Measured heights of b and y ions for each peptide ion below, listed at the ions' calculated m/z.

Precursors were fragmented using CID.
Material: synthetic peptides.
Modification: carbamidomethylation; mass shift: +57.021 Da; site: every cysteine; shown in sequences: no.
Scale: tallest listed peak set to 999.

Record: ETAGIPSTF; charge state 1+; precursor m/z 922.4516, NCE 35
267.134 = 22 = y(2)
302.135 = 1 = b(3)
354.166 = 9 = y(3)
359.156 = 7 = b(4)
451.219 = 999 = y(4)
472.240 = 81 = b(5)
564.303 = 14 = y(5)
569.293 = 12 = b(6)
621.324 = 20 = y(6)
656.325 = 30 = b(7)
692.361 = 29 = y(7)
757.373 = 105 = b(8)
793.409 = 1 = y(8)

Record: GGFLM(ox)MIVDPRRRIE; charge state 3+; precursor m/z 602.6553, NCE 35
209.126 = 3 = y(3)++
261.145 = 52 = y(2)
262.119 = 99 = b(3)
287.177 = 7 = y(4)++
365.228 = 7 = y(5)++
375.203 = 38 = b(4)
413.754 = 999 = y(6)++
417.246 = 15 = y(3)
471.267 = 98 = y(7)++
520.802 = 101 = y(8)++
522.238 = 53 = b(5)
573.347 = 35 = y(4)
577.344 = 130 = y(9)++
617.310 = 12 = b(11)++
642.864 = 367 = y(10)++
653.279 = 36 = b(6)
695.360 = 20 = b(12)++
716.382 = 530 = y(11)++
729.448 = 14 = y(5)
766.363 = 69 = b(7)
772.924 = 303 = y(12)++
773.411 = 303 = b(13)++
826.501 = 25 = y(6)
846.458 = 42 = y(13)++
865.431 = 47 = b(8)
941.528 = 12 = y(7)
980.458 = 93 = b(9)
1040.596 = 4 = y(8)
1077.511 = 1 = b(10)
1233.612 = 1 = b(11)
1389.713 = 1 = b(12)

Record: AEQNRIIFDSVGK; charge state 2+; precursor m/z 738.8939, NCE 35
303.203 = 71 = y(3)
326.669 = 3 = y(6)++
329.146 = 14 = b(3)
356.690 = 12 = b(6)++
383.211 = 72 = y(7)++
390.235 = 588 = y(4)
413.233 = 20 = b(7)++
443.188 = 15 = b(4)
505.262 = 177 = y(5)
517.803 = 17 = y(9)++
544.280 = 38 = b(9)++
587.796 = 44 = b(10)++
599.290 = 108 = b(5)
637.330 = 17 = b(11)++
638.854 = 400 = y(11)++
652.330 = 330 = y(6)
665.841 = 26 = b(12)++
703.375 = 55 = y(12)++
712.374 = 180 = b(6)
765.414 = 125 = y(7)
825.458 = 499 = b(7)
878.498 = 75 = y(8)
972.526 = 230 = b(8)
1034.599 = 12 = y(9)
1087.553 = 999 = b(9)
1148.642 = 21 = y(10)
1174.585 = 162 = b(10)
1273.654 = 474 = b(11)
1276.701 = 12 = y(11)
1330.675 = 175 = b(12)

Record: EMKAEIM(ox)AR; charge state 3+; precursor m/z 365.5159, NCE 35
123.582 = 1 = y(2)++
175.119 = 24 = y(1)
195.096 = 2 = b(3)++
197.099 = 126 = y(3)++
230.615 = 1 = b(4)++
246.156 = 315 = y(2)
253.641 = 234 = y(4)++
261.090 = 5 = b(2)
295.136 = 3 = b(5)++
318.163 = 10 = y(5)++
351.678 = 7 = b(6)++
353.681 = 999 = y(6)++
389.185 = 2 = b(3)
393.191 = 624 = y(3)
417.729 = 112 = y(7)++
425.196 = 23 = b(7)++
460.222 = 5 = b(4)
460.714 = 5 = b(8)++
483.249 = 8 = y(8)++
506.276 = 96 = y(4)
589.265 = 4 = b(5)
635.318 = 1 = y(5)
702.349 = 1 = b(6)
706.355 = 1 = y(6)

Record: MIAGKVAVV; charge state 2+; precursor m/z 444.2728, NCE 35
217.155 = 502 = y(2)
245.132 = 367 = b(2)
251.146 = 8 = b(5)++
258.181 = 3 = y(5)++
286.692 = 9 = y(6)++
288.192 = 4 = y(3)
300.681 = 3 = b(6)++
316.169 = 55 = b(3)
322.211 = 6 = y(7)++
336.199 = 13 = b(7)++
373.190 = 11 = b(4)
378.753 = 21 = y(8)++
385.733 = 192 = b(8)++
387.260 = 15 = y(4)
501.285 = 11 = b(5)
515.355 = 10 = y(5)
572.377 = 132 = y(6)
600.354 = 14 = b(6)
643.414 = 999 = y(7)
671.391 = 61 = b(7)
756.498 = 54 = y(8)
770.459 = 194 = b(8)

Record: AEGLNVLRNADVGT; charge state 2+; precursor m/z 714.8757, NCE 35
201.087 = 1 = b(2)
258.108 = 53 = b(3)
276.155 = 17 = y(3)
371.193 = 11 = b(4)
391.182 = 18 = y(4)
423.227 = 2 = y(8)++
427.248 = 1 = b(8)++
462.219 = 7 = y(5)
472.762 = 1 = y(9)++
484.270 = 10 = b(9)++
485.235 = 11 = b(5)
519.788 = 21 = b(10)++
576.262 = 28 = y(6)
577.302 = 681 = b(11)++
584.304 = 52 = b(6)
586.325 = 4 = y(11)++
614.836 = 17 = y(12)++
626.836 = 999 = b(12)++
655.347 = 377 = b(13)++
679.357 = 12 = y(13)++
697.388 = 158 = b(7)
732.363 = 85 = y(7)
845.448 = 107 = y(8)
853.489 = 94 = b(8)
944.516 = 26 = y(9)
967.532 = 30 = b(9)
1038.569 = 118 = b(10)
1058.559 = 45 = y(10)
1153.596 = 238 = b(11)
1171.643 = 2 = y(11)
1228.664 = 9 = y(12)
1252.664 = 96 = b(12)
1309.686 = 7 = b(13)

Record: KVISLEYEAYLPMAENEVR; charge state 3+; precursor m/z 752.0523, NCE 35
228.171 = 3 = b(2)
259.140 = 9 = y(4)++
274.187 = 30 = y(2)
341.255 = 14 = b(3)
359.180 = 9 = y(6)++
403.230 = 13 = y(3)
417.242 = 2 = b(7)++
424.700 = 7 = y(7)++
428.287 = 12 = b(4)
473.227 = 578 = y(8)++
517.273 = 66 = y(4)
517.282 = 66 = b(9)++
529.769 = 106 = y(9)++
541.371 = 33 = b(5)
598.814 = 223 = b(10)++
611.300 = 20 = y(10)++
646.315 = 203 = y(5)
655.356 = 425 = b(11)++
670.413 = 40 = b(6)
703.882 = 53 = b(12)++
711.340 = 3 = y(12)++
717.353 = 127 = y(6)
769.402 = 30 = b(13)++
792.872 = 10 = y(13)++
804.921 = 63 = b(14)++
833.477 = 12 = b(7)
848.393 = 47 = y(7)
857.393 = 485 = y(14)++
869.442 = 35 = b(15)++
913.935 = 3 = y(15)++
926.464 = 16 = b(16)++
945.446 = 999 = y(8)
957.451 = 10 = y(16)++
962.519 = 10 = b(8)
990.985 = 52 = b(17)++
1033.556 = 64 = b(9)
1040.519 = 95 = b(18)++
1058.530 = 40 = y(9)
1063.527 = 13 = y(18)++
1196.620 = 195 = b(10)
1221.593 = 7 = y(10)
1292.630 = 2 = y(11)
1309.704 = 238 = b(11)
1406.757 = 1 = b(12)
1537.797 = 1 = b(13)
1713.779 = 1 = y(14)